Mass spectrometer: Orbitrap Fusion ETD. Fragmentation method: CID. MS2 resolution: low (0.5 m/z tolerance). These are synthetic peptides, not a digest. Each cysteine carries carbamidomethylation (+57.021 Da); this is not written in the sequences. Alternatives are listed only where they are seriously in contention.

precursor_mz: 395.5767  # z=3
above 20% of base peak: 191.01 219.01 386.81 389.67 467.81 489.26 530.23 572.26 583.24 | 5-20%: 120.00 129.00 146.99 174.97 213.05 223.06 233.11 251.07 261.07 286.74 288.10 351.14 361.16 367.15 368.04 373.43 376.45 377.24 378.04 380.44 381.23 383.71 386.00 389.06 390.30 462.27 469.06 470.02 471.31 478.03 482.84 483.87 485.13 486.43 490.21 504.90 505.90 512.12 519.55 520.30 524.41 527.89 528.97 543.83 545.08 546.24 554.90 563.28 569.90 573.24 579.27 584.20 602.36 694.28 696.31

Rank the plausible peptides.
HIFNAIKITK
Confidence: near certain

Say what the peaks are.
146.99 y1+ +K, 361.16 y3+ +IT, 489.26 y4+ +K, 602.36 y5+ +I, 467.81 y8++ +FNA, 524.41 y9++ +I, 251.07 b2+ +HI, 512.12 b4+ +FN, 583.24 b5+ +A, 696.31 b6+ +I, 129.00 y1-H2O+, 471.31 y4-H2O+, 233.11 b2-H2O+, 223.06 a2+, 389.67 precursor-H2O+++, 120.00 F immonium, 490.21 y4+ isotope, 584.20 b5+ isotope